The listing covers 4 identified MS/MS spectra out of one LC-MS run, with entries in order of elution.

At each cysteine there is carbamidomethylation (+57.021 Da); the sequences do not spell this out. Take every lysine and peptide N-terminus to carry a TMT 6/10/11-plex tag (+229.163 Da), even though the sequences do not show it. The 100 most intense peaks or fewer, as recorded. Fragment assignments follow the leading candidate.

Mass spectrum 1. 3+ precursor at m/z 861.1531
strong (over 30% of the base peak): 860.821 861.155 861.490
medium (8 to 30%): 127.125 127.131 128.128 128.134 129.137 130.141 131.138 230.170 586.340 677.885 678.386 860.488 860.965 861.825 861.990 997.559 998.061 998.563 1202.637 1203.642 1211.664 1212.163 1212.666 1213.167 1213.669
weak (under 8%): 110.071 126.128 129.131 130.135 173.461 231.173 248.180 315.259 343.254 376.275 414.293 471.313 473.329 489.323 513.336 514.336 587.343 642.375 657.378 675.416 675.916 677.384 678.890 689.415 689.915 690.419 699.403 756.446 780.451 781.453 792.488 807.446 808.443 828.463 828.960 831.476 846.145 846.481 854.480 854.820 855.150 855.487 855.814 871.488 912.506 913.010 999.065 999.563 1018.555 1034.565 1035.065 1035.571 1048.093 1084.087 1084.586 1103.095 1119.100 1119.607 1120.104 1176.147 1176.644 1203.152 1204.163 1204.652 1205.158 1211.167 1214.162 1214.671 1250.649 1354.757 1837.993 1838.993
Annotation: 376.28 y1 +K; 513.34 y2 +H; 642.38 y3 +E; 871.49 y5 +TQ; 1018.56 y6 +F; 1202.64 y8 +PS; 780.45 y9++ +K; 912.51 y11++ +YT; 997.56 y13++ +AV; 1119.10 y16++ +AGN(deam); 343.25 b1 +L; 414.29 b2 +A; 471.31 b3 +G; 586.34 b4 +N(deam); 657.38 b5 +A; 756.45 b6 +V; 689.42 b9++ +YTK; 781.45 b11++ +PS; 315.26 a1; 854.48 p-H2O+++; 854.82 p-NH3+++; 860.49 p+++; 110.07 Imm-H; 230.17 cleaved tag; 126.13 tag reporter; 127.13 tag reporter; 127.13 tag reporter; 128.13 tag reporter; 128.13 tag reporter; 129.13 tag reporter; 129.14 tag reporter; 130.14 tag reporter; 130.14 tag reporter; 131.14 tag reporter; 231.17 cleaved tag iso1; 514.34 y2 iso1; 587.34 b4 iso1; 689.92 b9++ iso1; 690.42 b9++ iso2; 855.15 p-NH3+++ iso1; 855.49 p-NH3+++ iso2; 860.82 p+++ iso1; 861.16 p+++ iso2; 861.49 p+++ iso3; 913.01 y11++ iso1; 998.06 y13++ iso1; 998.56 y13++ iso2; 999.07 y13++ iso3; 1119.61 y16++ iso1; 1120.10 y16++ iso2; 1203.64 y8 iso1; 1204.65 y8 iso2
Ranking:
1. LAGN(deam)AVYTKPSFTQEHK at M+2 (90%)
PTMs: deamidation on N4
Backbone bonds with an ion: 13 of 16
Order not shown by the fragments: Y7-T8, P10-S11, T13-Q14

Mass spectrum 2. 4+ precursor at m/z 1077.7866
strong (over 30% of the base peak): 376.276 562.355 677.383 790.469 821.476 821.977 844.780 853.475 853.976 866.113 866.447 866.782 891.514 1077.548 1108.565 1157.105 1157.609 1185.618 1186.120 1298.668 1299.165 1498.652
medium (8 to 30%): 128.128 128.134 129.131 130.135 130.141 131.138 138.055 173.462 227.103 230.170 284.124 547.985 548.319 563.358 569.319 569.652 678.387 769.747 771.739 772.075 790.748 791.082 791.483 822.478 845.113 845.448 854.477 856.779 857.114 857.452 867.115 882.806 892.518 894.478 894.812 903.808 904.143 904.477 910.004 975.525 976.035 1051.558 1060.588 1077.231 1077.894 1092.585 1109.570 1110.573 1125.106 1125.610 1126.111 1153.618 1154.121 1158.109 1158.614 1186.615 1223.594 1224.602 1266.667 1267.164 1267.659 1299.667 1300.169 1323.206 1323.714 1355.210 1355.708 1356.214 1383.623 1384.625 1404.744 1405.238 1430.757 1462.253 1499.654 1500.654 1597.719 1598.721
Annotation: 376.28 y1 +K; 562.36 y2 +W; 677.38 y3 +D; 790.47 y4 +I; 891.51 y5 +T; 1108.57 y7 +GC; 1223.59 y8 +D; 1383.62 y9 +C; 1498.65 y10 +D; 1597.72 y11 +V; 853.48 b9++; 569.32 b9+++; 1092.59 b13++; 1157.11 b14++ +E; 771.74 b14+++; 1185.62 b15++ +G; 790.75 b15+++; 1298.67 b17++ +PE; 866.11 b17+++; 1355.21 b18++ +I; 903.81 b18+++; 1404.74 b19++ +V; 1462.25 b20++ +D; 227.10 EP internal; 284.12 ADP internal; 230.17 cleaved tag; 128.13 tag reporter; 128.13 tag reporter; 129.13 tag reporter; 130.14 tag reporter; 130.14 tag reporter; 131.14 tag reporter; 563.36 y2 iso1; 569.65 b9+++ iso1; 678.39 y3 iso1; 772.08 b14+++ iso1; 791.08 b15+++ iso1; 853.98 b9++ iso1; 854.48 b9++ iso2; 866.45 b17+++ iso1; 866.78 b17+++ iso2; 867.12 b17+++ iso3; 892.52 y5 iso1; 904.14 b18+++ iso1; 904.48 b18+++ iso2; 1109.57 y7 iso1; 1110.57 y7 iso2; 1157.61 b14++ iso1; 1158.11 b14++ iso2; 1158.61 b14++ iso3; 1186.12 b15++ iso1; 1186.62 b15++ iso2; 1224.60 y8 iso1; 1299.17 b17++ iso1; 1299.67 b17++ iso2; 1300.17 b17++ iso3; 1355.71 b18++ iso1; 1356.21 b18++ iso2; 1384.63 y9 iso1; 1405.24 b19++ iso1; 1499.65 y10 iso1; 1500.65 y10 iso2; 1598.72 y11 iso1
Ranking:
1. M(ox)KSEPDKADPFSFEGPEIVDCDGCTIDWK at M+2 (98%)
PTMs: oxidation on M1
Backbone bonds with an ion: 15 of 28
Order not shown by the fragments: M1-D9, P10-F13, P16-E17, G23-C24

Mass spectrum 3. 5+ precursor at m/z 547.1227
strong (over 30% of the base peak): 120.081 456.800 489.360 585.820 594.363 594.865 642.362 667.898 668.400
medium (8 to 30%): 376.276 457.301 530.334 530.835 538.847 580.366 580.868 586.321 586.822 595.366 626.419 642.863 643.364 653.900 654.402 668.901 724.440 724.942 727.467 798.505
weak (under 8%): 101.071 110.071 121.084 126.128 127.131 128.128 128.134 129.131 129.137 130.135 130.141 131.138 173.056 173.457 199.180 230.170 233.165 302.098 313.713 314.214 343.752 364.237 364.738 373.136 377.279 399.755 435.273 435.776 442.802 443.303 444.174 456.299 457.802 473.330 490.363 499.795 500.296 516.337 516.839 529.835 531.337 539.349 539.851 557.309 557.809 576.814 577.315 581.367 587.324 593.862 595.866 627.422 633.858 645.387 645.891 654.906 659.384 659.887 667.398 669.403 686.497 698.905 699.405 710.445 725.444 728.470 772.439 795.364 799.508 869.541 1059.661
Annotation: 376.28 y1 +K; 489.36 y2 +L; 626.42 y3 +H; 313.71 y3++; 727.47 y4 +T; 364.24 y4++; 798.51 y5 +A; 399.76 y5++; 869.54 y6 +A; 435.27 y6++; 499.80 y7++ +E; 557.31 y8++ +D; 585.82 y9++ +G; 642.36 y10++ +I; 698.91 y11++ +L; 772.44 y12++ +F; 686.50 b2 +KV; 343.75 b2++; 456.80 b4++ +PE; 1059.66 b5 +F; 530.33 b5++; 594.36 b6++ +Q; 667.90 b7++ +F; 724.44 b8++ +L; 710.45 y4-NH3; 576.81 y9-H2O++; 659.38 b7-NH3++; 173.06 GD internal; 302.10 GDE internal; 373.14 GDEA internal; 101.07 Imm-Q; 110.07 Imm-H; 120.08 Imm-F; 230.17 cleaved tag; 126.13 tag reporter; 127.13 tag reporter; 128.13 tag reporter; 128.13 tag reporter; 129.13 tag reporter; 129.14 tag reporter; 130.14 tag reporter; 130.14 tag reporter; 131.14 tag reporter; 121.08 Imm-F iso1; 314.21 y3++ iso1; 364.74 y4++ iso1; 377.28 y1 iso1; 435.78 y6++ iso1; 457.30 b4++ iso1; 457.80 b4++ iso2; 490.36 y2 iso1; 500.30 y7++ iso1; 530.84 b5++ iso1; 531.34 b5++ iso2; 557.81 y8++ iso1; 577.32 y9-H2O++ iso1; 586.32 y9++ iso1; 586.82 y9++ iso2; 587.32 y9++ iso3; 594.87 b6++ iso1; 595.37 b6++ iso2; 595.87 b6++ iso3; 627.42 y3 iso1; 642.86 y10++ iso1; 643.36 y10++ iso2; 659.89 b7-NH3++ iso1; 668.40 b7++ iso1; 668.90 b7++ iso2; 669.40 b7++ iso3; 699.41 y11++ iso1; 724.94 b8++ iso1; 725.44 b8++ iso2; 728.47 y4 iso1; 799.51 y5 iso1
Ranking:
1. KVPEFQFLIGDEAATHLK at M+1 (99%)
PTMs: only the fixed ones
Backbone bonds with an ion: 15 of 17
Order not shown by the fragments: K1-V2, P3-E4

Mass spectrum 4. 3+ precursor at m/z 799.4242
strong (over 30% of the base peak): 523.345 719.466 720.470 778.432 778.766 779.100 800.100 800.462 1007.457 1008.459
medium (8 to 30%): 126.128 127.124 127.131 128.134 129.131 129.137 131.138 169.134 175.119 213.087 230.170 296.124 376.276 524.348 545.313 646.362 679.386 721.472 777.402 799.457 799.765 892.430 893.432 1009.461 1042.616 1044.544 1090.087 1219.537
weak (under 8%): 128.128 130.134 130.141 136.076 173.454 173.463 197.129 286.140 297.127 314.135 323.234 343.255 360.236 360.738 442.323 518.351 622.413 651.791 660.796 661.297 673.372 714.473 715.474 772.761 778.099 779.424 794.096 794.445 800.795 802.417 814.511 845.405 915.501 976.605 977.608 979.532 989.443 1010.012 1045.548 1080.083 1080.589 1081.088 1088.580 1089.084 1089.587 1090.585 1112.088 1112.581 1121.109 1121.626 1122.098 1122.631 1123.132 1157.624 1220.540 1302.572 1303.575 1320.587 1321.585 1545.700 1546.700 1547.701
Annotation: 376.28 y1 +K; 523.35 y2 +F; 622.41 y3 +V; 719.47 y4 +P; 360.24 y4++; 976.61 y7 +GSI; 545.31 b3 +SLD; 646.36 b4 +T; 777.40 b5 +M; 892.43 b6 +D; 1007.46 b7 +D; 1219.54 b9 +PD; 1320.59 b10 +T; 989.44 b7-H2O; 1302.57 b10-H2O; 1545.70 b13-H2O; 169.13 PV-CO internal; 197.13 PV internal; 213.09 DP internal; 296.12 PDT-H2O internal; 314.14 PDT internal; 230.17 cleaved tag; 126.13 tag reporter; 127.12 tag reporter; 127.13 tag reporter; 128.13 tag reporter; 128.13 tag reporter; 129.13 tag reporter; 129.14 tag reporter; 130.13 tag reporter; 130.14 tag reporter; 131.14 tag reporter; 297.13 PDT-H2O internal iso1; 360.74 y4++ iso1; 524.35 y2 iso1; 720.47 y4 iso1; 721.47 y4 iso2; 893.43 b6 iso1; 977.61 y7 iso1; 1008.46 b7 iso1; 1009.46 b7 iso2; 1220.54 b9 iso1; 1303.58 b10-H2O iso1; 1321.59 b10 iso1; 1546.70 b13-H2O iso1; 1547.70 b13-H2O iso2
Ranking:
1. SLDTMDDPDTVGSIPVFK at M+1 (99%)
PTMs: only the fixed ones
Backbone bonds with an ion: 12 of 17
Order not shown by the fragments: S1-D3, P8-D9, G12-I14

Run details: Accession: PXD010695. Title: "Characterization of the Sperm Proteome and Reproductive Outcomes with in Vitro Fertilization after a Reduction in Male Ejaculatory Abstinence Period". The sample derives from Homo sapiens. Recorded for this sample: material: sperm from semen; clinical group: normal. The proteins were cleaved with trypsin. How were the spectra acquired? On Orbitrap Fusion, using HCD.